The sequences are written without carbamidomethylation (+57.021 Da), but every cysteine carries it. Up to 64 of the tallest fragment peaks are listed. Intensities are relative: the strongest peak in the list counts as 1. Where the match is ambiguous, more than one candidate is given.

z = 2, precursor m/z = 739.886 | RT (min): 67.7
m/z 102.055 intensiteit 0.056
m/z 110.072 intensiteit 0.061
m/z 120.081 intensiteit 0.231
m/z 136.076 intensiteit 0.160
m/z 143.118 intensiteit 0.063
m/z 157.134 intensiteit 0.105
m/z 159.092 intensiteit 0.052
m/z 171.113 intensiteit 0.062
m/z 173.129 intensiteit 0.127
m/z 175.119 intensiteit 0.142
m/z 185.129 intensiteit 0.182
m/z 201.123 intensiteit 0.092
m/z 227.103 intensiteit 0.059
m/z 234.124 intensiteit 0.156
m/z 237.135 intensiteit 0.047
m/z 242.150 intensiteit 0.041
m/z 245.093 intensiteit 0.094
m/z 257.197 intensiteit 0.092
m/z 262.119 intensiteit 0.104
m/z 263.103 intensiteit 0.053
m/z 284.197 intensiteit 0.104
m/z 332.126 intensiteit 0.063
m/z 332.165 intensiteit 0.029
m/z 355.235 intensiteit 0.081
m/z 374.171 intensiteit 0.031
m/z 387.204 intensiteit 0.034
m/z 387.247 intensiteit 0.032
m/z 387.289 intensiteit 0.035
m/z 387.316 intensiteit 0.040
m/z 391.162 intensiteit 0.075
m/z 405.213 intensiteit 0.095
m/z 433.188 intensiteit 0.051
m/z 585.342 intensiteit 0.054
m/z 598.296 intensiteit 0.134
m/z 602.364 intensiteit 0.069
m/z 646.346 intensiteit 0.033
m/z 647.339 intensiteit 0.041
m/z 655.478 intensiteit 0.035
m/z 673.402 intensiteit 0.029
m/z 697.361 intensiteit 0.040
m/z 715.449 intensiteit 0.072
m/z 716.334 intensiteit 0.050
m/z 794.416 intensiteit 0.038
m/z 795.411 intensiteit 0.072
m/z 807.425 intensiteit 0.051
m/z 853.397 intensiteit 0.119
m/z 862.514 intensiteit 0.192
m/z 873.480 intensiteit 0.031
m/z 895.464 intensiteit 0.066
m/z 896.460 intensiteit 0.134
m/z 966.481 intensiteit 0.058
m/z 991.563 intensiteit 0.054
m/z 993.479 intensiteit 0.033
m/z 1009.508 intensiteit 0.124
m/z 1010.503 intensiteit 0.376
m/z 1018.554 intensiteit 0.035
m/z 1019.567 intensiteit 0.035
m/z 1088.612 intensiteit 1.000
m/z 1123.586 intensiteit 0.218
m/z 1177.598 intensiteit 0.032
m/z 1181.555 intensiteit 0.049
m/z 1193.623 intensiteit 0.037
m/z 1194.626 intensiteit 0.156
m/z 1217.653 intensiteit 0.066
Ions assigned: y1 175.12 | y5 602.36 | y6 715.45 | y7 862.51 | y8 991.56 | y9 1088.61 | y10 1217.65 | b2 262.12 | b3 391.16 | y5-17 585.34 | b2-17 245.09 | a2 234.12 | internal FEP 374.17 | imm. E 102.06 | imm. F 120.08
Ranking:
* NFEPEFINLVTR (confidence 0.99)
Elemental formula: C68H103N17O20 | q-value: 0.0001 | Stretches of unproven order: N1-F2, N8-T11

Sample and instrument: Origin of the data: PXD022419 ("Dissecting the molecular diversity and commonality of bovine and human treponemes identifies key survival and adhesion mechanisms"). Conditions of this sample: organism: Treponema phagedenis; material: cell pellet. The protease used was trypsin. The spectra were recorded on Q Exactive.